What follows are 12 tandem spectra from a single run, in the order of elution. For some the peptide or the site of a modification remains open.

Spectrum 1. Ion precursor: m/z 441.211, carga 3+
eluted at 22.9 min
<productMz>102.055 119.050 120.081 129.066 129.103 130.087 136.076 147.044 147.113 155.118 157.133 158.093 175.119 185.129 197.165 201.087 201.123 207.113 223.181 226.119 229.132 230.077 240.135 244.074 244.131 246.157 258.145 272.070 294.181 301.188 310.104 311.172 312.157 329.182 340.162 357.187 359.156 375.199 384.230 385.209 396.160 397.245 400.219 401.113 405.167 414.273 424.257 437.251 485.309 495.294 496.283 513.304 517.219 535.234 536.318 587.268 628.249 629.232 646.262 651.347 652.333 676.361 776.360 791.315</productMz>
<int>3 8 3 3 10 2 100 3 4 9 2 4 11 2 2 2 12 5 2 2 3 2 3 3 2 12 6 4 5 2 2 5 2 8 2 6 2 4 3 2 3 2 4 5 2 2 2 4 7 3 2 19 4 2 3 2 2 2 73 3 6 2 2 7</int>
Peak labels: none
Shortlist: not identified

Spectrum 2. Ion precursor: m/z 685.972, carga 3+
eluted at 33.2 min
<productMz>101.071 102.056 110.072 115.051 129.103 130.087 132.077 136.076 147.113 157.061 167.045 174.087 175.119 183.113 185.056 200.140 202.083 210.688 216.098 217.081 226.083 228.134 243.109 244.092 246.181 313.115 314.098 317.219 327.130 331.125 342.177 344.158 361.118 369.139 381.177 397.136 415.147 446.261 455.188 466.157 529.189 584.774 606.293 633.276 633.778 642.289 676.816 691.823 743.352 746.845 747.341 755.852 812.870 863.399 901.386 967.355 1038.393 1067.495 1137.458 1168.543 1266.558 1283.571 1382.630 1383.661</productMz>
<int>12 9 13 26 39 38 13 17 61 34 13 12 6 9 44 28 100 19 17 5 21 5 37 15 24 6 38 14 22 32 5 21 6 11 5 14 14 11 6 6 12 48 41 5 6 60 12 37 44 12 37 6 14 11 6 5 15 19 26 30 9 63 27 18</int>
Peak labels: 101.071 immonium Q; 102.056 immonium E; 110.072 immonium H; 129.103 y1-H2O; 130.087 y1-NH3; 147.113 y1; 174.087 a2; 185.056 b2-NH3; 200.140 int. QV-CO; 202.083 b2; 216.098 int. TN; 217.081 int. DT; 226.083 int. NE-H2O; 228.134 int. QV; 243.109 int. NQ; 244.092 int. NE; 246.181 y2; 313.115 b3-H2O; 314.098 b3-NH3; 317.219 y3; 331.125 b3; 342.177 int. NQV; 344.158 int. TNQ; 361.118 int. C[Carbamidomethyl]EA; 415.147 b4-NH3; 446.261 y4; 529.189 b5-NH3; 584.774 y10^2+; 606.293 y5; 633.778 y11-NH3^2+; 642.289 y11^2+; 691.823 y12^2+; 743.352 y6; 746.845 y13-H2O^2+; 747.341 y13-NH3^2+; 755.852 y13^2+; 812.870 y14^2+; 863.399 y15^2+; 1067.495 y9; 1168.543 y10; 1283.571 y11; 1382.630 y12
Shortlist:
- SNETNQVDTD[Dehydrated]NIHC[Carbamidomethyl]EAVK - good, 85%
- something else - speculative, 15%
Monoisotopic mass: 2054.8963 Da
Intensity explained: 79%
Backbone bonds with an ion: 14 of 17
Organism: Clostridioides difficile

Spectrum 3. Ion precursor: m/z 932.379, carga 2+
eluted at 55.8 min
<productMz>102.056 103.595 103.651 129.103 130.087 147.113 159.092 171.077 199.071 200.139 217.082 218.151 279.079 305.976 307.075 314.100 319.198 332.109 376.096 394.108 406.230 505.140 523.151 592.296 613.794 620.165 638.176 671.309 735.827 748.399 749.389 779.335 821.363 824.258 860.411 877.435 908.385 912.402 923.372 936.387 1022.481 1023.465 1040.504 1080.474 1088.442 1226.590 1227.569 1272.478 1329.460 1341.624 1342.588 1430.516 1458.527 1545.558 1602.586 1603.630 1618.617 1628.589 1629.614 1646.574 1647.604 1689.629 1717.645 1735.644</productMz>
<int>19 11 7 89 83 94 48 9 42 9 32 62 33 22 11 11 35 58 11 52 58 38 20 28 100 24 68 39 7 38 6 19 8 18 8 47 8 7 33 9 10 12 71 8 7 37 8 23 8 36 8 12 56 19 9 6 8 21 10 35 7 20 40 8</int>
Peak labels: 102.056 immonium E; 129.103 y1-H2O; 130.087 y1-NH3; 147.113 y1; 159.092 immonium W; 199.071 int. SE-H2O; 200.139 y2-H2O; 217.082 int. SE; 218.151 y2; 279.079 a2; 307.075 b2; 314.100 int. SED-H2O; 319.198 y3; 332.109 int. SED; 376.096 b3-H2O; 394.108 b3; 406.230 y4; 505.140 b4-H2O; 523.151 b4; 592.296 y6; 613.794 y10^2+; 620.165 b5-H2O; 638.176 b5; 671.309 y11^2+; 735.827 y12^2+; 748.399 y7; 824.258 b6; 860.411 y8-NH3; 877.435 y8; 923.372 precursor-H2O^2+; 1040.504 y9; 1226.590 y10; 1458.527 b11; 1545.558 b12; 1628.589 b13-H2O; 1717.645 b14
Shortlist:
- C[Pyro-carbamidomethyl]YSEDWYERGESTAK - fair, 75%
- something else - speculative, 25%

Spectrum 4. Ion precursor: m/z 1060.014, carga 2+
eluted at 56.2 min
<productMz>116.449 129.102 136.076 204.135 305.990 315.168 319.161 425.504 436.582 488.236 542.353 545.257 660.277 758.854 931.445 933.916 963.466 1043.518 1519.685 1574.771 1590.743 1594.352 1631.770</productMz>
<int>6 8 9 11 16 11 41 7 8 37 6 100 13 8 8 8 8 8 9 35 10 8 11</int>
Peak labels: 129.102 a2; 204.135 y1; 315.168 b4; 319.161 y2; 545.257 y4; 660.277 y5; 931.445 y16^2+; 1519.685 y12; 1574.771 b15; 1590.743 y13
Shortlist:
- VGTGLTADC[Carbamidomethyl]TKLEIDPEDK[Carbamidomethyl] - speculative, 20%
- VGTGLTADC[Carbamidomethyl]TKLEIDPED[Carbamidomethyl]K - speculative, 10%
- VGTGLTADC[Carbamidomethyl]TKLEIDPE[Carbamidomethyl]DK - speculative, 5%
- something else - fair, 65%

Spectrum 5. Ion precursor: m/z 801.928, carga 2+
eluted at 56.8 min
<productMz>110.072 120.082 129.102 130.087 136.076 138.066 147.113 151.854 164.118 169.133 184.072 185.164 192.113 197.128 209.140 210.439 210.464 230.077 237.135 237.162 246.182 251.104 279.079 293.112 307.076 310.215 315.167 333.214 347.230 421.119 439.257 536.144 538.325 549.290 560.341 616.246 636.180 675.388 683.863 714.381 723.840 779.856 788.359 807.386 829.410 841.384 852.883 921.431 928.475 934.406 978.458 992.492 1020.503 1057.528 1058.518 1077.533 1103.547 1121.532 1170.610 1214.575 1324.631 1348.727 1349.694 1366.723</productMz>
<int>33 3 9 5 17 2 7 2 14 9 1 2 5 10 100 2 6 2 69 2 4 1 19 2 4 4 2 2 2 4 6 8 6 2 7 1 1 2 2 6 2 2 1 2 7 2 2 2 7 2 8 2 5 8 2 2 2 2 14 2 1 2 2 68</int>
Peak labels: 110.072 immonium H; 129.102 y1-H2O; 130.087 y1-NH3; 147.113 y1; 169.133 int. VP-CO; 197.128 int. VP; 209.140 a2; 237.135 b2; 246.182 y2; 310.215 int. PVI; 315.167 int. NVT; 347.230 y3; 439.257 int. PVIE; 538.325 int. PVIEV; 560.341 y5; 675.388 b6; 683.863 y13^2+; 714.381 y7; 829.410 y8; 928.475 y9; 1057.528 y10; 1170.610 y11; 1348.727 y13-H2O; 1349.694 y13-NH3; 1366.723 y13
Shortlist:
- HVPVIEVDGN[Ammonia-loss]NVTVK - fair, 70%
- something else - speculative, 30%

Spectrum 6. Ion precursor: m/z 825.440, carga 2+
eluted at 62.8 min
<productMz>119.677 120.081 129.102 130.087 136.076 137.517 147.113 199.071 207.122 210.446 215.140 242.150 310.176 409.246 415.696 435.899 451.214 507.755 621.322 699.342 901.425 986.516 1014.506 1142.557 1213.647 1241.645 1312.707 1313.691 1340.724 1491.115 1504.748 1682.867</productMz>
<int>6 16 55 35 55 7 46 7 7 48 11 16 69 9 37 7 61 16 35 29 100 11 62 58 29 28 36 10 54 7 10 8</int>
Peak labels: 129.102 y1-H2O; 130.087 y1-NH3; 136.076 immonium Y; 147.113 y1; 242.150 int. IQ; 310.176 y2; 409.246 y3; 415.696 b6^2+; 451.214 b7^2+; 507.755 b8^2+; 621.322 b10^2+; 699.342 b5; 901.425 b7; 986.516 a8; 1014.506 b8; 1142.557 b9; 1213.647 a10; 1241.645 b10
Shortlist:
- RELE[Carbamidomethyl]NMAIQVVYK - speculative, 20%
- RE[Carbamidomethyl]LENMAIQVVYK - speculative, 20%
- [Carbamidomethyl]-RELENMAIQVVYK - speculative, 15%
- something else - tentative, 45%

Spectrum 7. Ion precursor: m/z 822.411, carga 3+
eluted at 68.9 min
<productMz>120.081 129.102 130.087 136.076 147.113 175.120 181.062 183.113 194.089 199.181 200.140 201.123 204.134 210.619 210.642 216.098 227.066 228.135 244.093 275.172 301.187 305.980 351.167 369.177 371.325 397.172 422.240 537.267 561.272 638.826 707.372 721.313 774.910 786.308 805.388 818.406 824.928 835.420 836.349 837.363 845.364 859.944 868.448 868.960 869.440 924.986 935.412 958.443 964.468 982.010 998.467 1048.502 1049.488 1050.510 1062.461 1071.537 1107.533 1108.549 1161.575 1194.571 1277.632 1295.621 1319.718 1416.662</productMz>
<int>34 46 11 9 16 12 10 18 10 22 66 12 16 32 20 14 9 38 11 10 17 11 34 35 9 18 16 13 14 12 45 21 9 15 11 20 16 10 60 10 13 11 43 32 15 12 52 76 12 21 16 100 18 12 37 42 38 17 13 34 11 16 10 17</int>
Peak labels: 120.081 immonium F; 129.102 y1-H2O; 130.087 y1-NH3; 147.113 y1; 204.134 y2; 216.098 b2; 275.172 y3; 422.240 y4; 537.267 y5; 707.372 y7; 818.406 y8-NH3; 845.364 b7; 868.448 y17^2+; 958.443 b8; 1050.510 y10; 1071.537 b9; 1107.533 y11; 1194.571 y12; 1295.621 y13
Shortlist:
- TNVNK[Carboxymethyl]DDILVTSGSQQGLDFAGK - fair, 70%
- something else - speculative, 30%

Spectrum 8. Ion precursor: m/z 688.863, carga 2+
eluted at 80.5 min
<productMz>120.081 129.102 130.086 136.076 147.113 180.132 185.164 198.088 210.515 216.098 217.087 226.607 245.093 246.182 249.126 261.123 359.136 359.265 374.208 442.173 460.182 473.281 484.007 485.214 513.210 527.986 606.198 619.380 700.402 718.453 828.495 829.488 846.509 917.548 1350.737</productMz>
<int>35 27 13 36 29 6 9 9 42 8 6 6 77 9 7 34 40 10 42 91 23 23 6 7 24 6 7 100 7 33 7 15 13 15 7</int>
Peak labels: 120.081 immonium F; 129.102 y1-H2O; 130.086 y1-NH3; 136.076 immonium Y; 147.113 y1; 198.088 int. NT-H2O; 216.098 int. NT; 245.093 b2; 246.182 y2; 261.123 int. PY; 359.136 b3; 359.265 y3; 374.208 int. PYL; 442.173 b4-H2O; 460.182 b4; 513.210 b5-H2O; 619.380 y5; 718.453 y6; 829.488 y7-NH3; 846.509 y7; 917.548 y8
Shortlist:
- FD[Dehydrated]NTAQVPYLVK - good, 90%
Monoisotopic mass: 1375.7136 Da
Intensity explained: 82%
Backbone bonds with an ion: 9 of 11
Organism: Clostridioides difficile

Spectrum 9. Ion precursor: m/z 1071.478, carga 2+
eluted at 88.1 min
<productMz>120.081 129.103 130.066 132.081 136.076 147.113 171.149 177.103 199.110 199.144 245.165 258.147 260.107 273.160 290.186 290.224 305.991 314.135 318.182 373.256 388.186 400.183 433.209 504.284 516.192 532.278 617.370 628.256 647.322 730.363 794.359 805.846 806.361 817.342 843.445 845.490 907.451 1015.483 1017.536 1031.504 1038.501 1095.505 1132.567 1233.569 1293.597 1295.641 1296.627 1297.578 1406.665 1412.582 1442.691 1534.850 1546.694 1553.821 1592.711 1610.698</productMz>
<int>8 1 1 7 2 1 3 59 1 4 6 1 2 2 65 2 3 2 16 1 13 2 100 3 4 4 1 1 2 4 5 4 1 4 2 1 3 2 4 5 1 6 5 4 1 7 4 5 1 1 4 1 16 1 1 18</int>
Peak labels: 120.081 immonium F; 129.103 y1-H2O; 147.113 y1; 177.103 a1; 199.110 int. PT; 258.147 y2-H2O; 290.186 a2; 314.135 int. PTD; 318.182 b2; 433.209 b3; 504.284 a4; 516.192 int. PTDSD; 532.278 b4; 647.322 y5; 730.363 b6; 794.359 y6; 805.846 y14^2+; 843.445 y7-CH4SO; 907.451 y7; 1031.504 y9-CH4SO; 1038.501 y8; 1095.505 y9; 1233.569 y11-CH4SO; 1297.578 y11; 1412.582 y12; 1546.694 y14-CH4SO; 1592.711 y14-H2O; 1610.698 y14
Shortlist:
- [Carbamidomethyl]-FIDVPTDSDGMIM[Oxidation]EELEK - fair, 70%
- something else - speculative, 30%

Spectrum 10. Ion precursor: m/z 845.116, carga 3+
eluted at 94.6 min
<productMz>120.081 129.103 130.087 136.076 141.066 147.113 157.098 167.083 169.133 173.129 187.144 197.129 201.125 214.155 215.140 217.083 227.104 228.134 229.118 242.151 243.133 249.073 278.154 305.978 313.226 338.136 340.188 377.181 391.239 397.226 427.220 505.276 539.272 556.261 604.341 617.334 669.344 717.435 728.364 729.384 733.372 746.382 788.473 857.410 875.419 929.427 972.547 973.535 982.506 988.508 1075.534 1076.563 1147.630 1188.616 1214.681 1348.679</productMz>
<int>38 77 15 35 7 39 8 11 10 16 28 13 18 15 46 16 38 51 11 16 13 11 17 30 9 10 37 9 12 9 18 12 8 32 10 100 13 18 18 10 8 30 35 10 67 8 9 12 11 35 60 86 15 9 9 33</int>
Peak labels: 129.103 y1-H2O; 130.087 y1-NH3; 136.076 immonium Y; 147.113 y1; 278.154 y2; 340.188 int. PEI; 377.181 int. GYGV; 391.239 y3; 427.220 int. PSLE; 556.261 int. PSLEE; 617.334 y5; 669.344 int. PSLEEL; 717.435 b7; 728.364 y6-H2O; 746.382 y6; 788.473 b8; 857.410 y7-H2O; 875.419 y7; 972.547 b10; 988.508 y8; 1075.534 y9; 1188.616 y10; 1214.681 b12
Shortlist:
- IKGYGVVAPSLEELSLEEPEIMK isolated at M+2 - firm, 99%
Monoisotopic mass: 2530.3240 Da
Intensity explained: 52%
Backbone bonds with an ion: 13 of 22
Organism: Clostridioides difficile

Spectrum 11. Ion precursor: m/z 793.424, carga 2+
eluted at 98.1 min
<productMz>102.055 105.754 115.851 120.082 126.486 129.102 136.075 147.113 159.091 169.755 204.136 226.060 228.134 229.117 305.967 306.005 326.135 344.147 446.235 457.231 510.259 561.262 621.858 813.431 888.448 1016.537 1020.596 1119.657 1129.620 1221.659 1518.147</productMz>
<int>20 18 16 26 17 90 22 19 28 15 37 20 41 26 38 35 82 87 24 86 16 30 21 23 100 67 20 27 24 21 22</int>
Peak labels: 129.102 y1-H2O; 147.113 y1; 204.136 y2; 229.117 b2; 326.135 b3-H2O; 344.147 b3; 446.235 y4; 457.231 b4; 561.262 y5; 621.858 y11^2+; 813.431 b7; 888.448 y8; 1016.537 y9; 1129.620 y10
Shortlist:
- [Formyl]-VTDLLKDLVDNQGK - good, 90%
Monoisotopic mass: 1584.8359 Da
Intensity explained: 64%
Backbone bonds with an ion: 10 of 13
Organism: Clostridioides difficile

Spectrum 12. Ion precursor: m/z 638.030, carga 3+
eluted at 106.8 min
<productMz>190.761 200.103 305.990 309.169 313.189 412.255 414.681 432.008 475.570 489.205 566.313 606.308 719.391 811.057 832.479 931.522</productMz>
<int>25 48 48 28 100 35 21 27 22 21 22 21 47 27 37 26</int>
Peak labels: 200.103 b2; 313.189 b3; 412.255 b4; 606.308 y6; 719.391 y7; 832.479 y8
Shortlist:
- [Carbamyl]-GVLVVLNNEVLLASEATK - tentative, 40%
- something else - tentative, 60%

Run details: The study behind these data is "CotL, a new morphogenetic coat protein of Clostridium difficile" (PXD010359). This one is from Clostridioides difficile 630. Spore protein pellets in 8 M urea/100 mM NH4HCO3, sonicated, reduced (TCEP), alkylated (iodoacetamide), digested with Lys-C then trypsin, C18 desalted; nLC-1000 coupled to Q Exactive HF, DDA. The sample: strain: 630; material: spores; extract: total spore proteins, urea 8 M. Digestion enzyme: trypsin. Acquisition: HCD on Q Exactive HF.